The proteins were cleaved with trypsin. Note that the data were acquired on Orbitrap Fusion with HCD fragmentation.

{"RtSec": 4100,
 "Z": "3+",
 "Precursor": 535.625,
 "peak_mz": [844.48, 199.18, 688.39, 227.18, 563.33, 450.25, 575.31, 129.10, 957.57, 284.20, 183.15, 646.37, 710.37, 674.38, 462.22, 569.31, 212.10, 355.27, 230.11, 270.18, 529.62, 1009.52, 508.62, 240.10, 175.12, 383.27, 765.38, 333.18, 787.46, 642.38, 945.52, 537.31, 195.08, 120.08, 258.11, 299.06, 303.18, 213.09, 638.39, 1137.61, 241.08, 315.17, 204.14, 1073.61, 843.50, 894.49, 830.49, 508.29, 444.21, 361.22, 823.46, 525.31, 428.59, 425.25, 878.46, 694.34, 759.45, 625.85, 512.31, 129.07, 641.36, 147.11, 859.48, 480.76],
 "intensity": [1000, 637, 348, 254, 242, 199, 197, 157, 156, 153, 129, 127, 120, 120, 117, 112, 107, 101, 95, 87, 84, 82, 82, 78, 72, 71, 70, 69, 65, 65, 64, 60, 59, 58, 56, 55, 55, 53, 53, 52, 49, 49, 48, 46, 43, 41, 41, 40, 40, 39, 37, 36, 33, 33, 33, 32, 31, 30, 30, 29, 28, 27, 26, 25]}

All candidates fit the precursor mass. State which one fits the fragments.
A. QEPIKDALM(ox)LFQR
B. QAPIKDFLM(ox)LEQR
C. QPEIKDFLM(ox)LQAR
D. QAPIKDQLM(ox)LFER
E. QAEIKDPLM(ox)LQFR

A, namely QEPIKDALM(ox)LFQR.

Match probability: 0.99
Labelled peaks: 120.08 [F immonium], 175.12 [y1], 230.11 [a2], 240.10 [b2-H2O], 241.08 [b2-NH3], 258.11 [b2], 303.18 [y2], 315.17 [int(KDA)], 450.25 [y3], 525.31 [int(PIKDA)], 529.62 [parent-H2O(3+)], 537.31 [y9-CH4SO(2+)], 563.33 [y4], 569.31 [y9(2+)], 625.85 [y10(2+)], 638.39 [int(PIKDAL)], 642.38 [y11-CH4SO(2+)], 646.37 [y5-CH4SO], 674.38 [y11(2+)], 694.34 [b6-NH3], 710.37 [y5], 759.45 [y6-CH4SO], 765.38 [b7-NH3], 823.46 [y6], 830.49 [y7-CH4SO], 878.46 [b8-NH3], 894.49 [y7], 945.52 [y8-CH4SO], 1009.52 [y8], 1073.61 [y9-CH4SO], 1137.61 [y9]
Likely also present: LLGVIIEEGK [z=2] - 147.11 [y1], 204.14 [y2], 227.18 [b2], 284.20 [b3], 333.18 [y3], 383.27 [b4], 462.22 [y4], 575.31 [y5], 688.39 [y6], 787.46 [y7], 844.48 [y8], 957.57 [y9]